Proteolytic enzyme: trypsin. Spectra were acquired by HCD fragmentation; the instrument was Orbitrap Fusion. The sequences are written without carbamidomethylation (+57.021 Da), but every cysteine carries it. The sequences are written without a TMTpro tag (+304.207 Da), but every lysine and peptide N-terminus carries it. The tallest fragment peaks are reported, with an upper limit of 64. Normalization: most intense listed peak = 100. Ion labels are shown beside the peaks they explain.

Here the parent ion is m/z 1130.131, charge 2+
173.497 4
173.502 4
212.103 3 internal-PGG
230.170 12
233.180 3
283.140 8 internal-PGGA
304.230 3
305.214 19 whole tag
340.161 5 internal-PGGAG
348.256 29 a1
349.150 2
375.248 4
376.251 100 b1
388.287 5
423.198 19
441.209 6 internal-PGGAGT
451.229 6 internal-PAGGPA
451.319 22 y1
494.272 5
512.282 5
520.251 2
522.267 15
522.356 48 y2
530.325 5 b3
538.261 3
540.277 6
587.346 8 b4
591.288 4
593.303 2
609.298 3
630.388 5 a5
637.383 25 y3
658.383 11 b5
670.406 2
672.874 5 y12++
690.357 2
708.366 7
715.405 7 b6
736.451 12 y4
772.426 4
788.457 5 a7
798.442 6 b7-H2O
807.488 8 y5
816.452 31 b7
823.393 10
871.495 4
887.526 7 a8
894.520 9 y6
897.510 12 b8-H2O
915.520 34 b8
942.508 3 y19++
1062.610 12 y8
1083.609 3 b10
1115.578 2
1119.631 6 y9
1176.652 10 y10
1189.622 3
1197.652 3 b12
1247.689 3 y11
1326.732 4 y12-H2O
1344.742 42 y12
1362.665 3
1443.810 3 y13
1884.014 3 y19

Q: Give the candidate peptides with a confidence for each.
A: APGGAGTVPAGGPASAVDAK
Match confidence: almost certain
Next best: n/a

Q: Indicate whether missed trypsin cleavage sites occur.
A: Missed sites: 0.

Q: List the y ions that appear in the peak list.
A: y1, y2, y3, y4, y5, y6, y8, y9, y10, y11, y12, y13 and y19.

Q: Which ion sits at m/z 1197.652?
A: The ion b12 gives the peak at m/z 1197.652; it corresponds to the first 12 residues (APGGAGTVPAGG), charge 1+.